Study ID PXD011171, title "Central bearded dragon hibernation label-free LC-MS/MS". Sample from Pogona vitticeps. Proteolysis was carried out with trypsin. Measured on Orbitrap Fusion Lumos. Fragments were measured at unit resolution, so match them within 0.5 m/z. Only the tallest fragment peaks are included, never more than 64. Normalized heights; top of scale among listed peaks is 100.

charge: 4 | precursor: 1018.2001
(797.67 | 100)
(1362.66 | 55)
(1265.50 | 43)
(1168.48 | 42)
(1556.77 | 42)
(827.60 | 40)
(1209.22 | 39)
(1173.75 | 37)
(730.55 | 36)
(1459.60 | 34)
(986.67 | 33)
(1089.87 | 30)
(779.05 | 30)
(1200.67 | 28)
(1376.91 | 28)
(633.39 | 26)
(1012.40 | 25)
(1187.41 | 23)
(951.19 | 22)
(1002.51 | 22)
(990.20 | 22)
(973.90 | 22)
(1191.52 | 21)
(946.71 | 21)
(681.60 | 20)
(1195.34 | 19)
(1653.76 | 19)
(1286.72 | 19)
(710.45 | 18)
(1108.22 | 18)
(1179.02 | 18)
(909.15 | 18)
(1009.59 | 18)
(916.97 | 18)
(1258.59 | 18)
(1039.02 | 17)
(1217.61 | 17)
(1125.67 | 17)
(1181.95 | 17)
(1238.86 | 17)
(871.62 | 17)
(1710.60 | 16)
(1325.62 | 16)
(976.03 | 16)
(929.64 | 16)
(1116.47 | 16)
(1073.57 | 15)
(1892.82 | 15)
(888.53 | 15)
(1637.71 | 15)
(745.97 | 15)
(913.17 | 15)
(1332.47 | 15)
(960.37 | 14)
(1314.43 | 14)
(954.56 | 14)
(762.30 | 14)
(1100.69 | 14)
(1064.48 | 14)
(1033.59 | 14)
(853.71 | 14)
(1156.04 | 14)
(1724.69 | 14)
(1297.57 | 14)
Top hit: MGDM[Oxidation]GPRGALNMGDAFSPAPAGNQGPPPPPPMMGMNMNSR - 0.35; MGDMGPRGALNM[Oxidation]GDAFSPAPAGNQGPPPPPPMMGMNMNSR - 0.35; M[Oxidation]GDMGPRGALNMGDAFSPAPAGNQGPPPPPPMMGMNMNSR - 0.20
The peaks do not settle the modification site.
Protein match: Paraspeckle component 1 (PSPC1, A0A6J0UC87)
Fragment annotation under the best match:
(797.67 | 100) [?]
(1362.66 | 55) [y_12]
(1265.50 | 43) [y_11]
(1168.48 | 42) [y_10]
(1556.77 | 42) [y_14]
(827.60 | 40) [y_15++]
(1209.22 | 39) [b_25++]
(1173.75 | 37) [y_23++]
(730.55 | 36) [y_13++]
(1459.60 | 34) [y_13]
(986.67 | 33) [b_20-H2O++]
(1089.87 | 30) [y_21++]
(779.05 | 30) [y_14++]
(1200.67 | 28) [?]
(1376.91 | 28) [?]
(633.39 | 26) [y_11++]
(1012.40 | 25) [?]
(1187.41 | 23) [?]
(951.19 | 22) [?]
(1002.51 | 22) [b_10]
(990.20 | 22) [?]
(973.90 | 22) [?]
(1191.52 | 21) [?]
(946.71 | 21) [?]
(681.60 | 20) [?]
(1195.34 | 19) [?]
(1653.76 | 19) [y_15]
(1286.72 | 19) [?]
(710.45 | 18) [b_14++]
(1108.22 | 18) [?]
(1179.02 | 18) [?]
(909.15 | 18) [?]
(1009.59 | 18) [?]
(916.97 | 18) [?]
(1258.59 | 18) [?]
(1039.02 | 17) [?]
(1217.61 | 17) [?]
(1125.67 | 17) [?]
(1181.95 | 17) [?]
(1238.86 | 17) [?]
(871.62 | 17) [?]
(1710.60 | 16) [y_16]
(1325.62 | 16) [?]
(976.03 | 16) [?]
(929.64 | 16) [?]
(1116.47 | 16) [b_11 or b_23++]
(1073.57 | 15) [?]
(1892.82 | 15) [b_19]
(888.53 | 15) [?]
(1637.71 | 15) [b_16]
(745.97 | 15) [b_15++]
(913.17 | 15) [?]
(1332.47 | 15) [?]
(960.37 | 14) [?]
(1314.43 | 14) [?]
(954.56 | 14) [?]
(762.30 | 14) [?]
(1100.69 | 14) [?]
(1064.48 | 14) [?]
(1033.59 | 14) [?]
(853.71 | 14) [?]
(1156.04 | 14) [y_34+++]
(1724.69 | 14) [b_17]
(1297.57 | 14) [?]